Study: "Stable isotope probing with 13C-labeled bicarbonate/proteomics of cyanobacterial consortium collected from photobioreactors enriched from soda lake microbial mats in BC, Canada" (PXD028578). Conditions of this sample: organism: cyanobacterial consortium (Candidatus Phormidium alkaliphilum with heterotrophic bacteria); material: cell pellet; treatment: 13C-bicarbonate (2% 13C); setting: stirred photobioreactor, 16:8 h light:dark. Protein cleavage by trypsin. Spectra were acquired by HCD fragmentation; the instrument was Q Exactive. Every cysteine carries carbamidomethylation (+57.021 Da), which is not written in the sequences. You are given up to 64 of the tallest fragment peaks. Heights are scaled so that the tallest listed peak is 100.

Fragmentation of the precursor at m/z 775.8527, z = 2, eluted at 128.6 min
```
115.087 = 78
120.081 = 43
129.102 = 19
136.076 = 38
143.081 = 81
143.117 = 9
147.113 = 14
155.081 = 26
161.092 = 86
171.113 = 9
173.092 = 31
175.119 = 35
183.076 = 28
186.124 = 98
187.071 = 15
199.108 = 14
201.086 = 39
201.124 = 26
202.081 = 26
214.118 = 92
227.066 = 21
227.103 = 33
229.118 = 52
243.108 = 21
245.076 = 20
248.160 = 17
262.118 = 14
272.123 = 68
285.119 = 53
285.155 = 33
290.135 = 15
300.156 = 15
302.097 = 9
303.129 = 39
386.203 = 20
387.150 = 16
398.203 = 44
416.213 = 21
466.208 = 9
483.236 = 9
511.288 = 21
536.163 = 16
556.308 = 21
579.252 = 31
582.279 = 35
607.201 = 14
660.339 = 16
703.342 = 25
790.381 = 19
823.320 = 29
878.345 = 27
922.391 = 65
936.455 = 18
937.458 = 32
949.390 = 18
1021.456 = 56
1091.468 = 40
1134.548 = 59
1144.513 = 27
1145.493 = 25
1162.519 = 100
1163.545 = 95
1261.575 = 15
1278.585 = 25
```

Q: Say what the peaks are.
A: 161.092 (y2), 290.135 (y3), 214.118 (b2), 285.155 (b3), 386.203 (b4), 556.308 (b6), 703.342 (b7), 790.381 (b8), 1091.468 (b11), 1261.575 (b13), 143.081 (y2-18), 272.123 (y3-18), 186.124 (a2), 300.156 (int. AVE), 302.097 (int. ADD)

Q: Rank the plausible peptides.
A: NVATGLM(ox)SADDAVEAA [high]

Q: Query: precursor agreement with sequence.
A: The computed m/z is 775.8538; the error is therefore -1.4 ppm.

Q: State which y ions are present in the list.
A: y2 and y3.

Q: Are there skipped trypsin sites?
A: None were missed.

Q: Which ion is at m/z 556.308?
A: m/z 556.308 represents b6, namely the first 6 residues (NVATGL), charge 1+.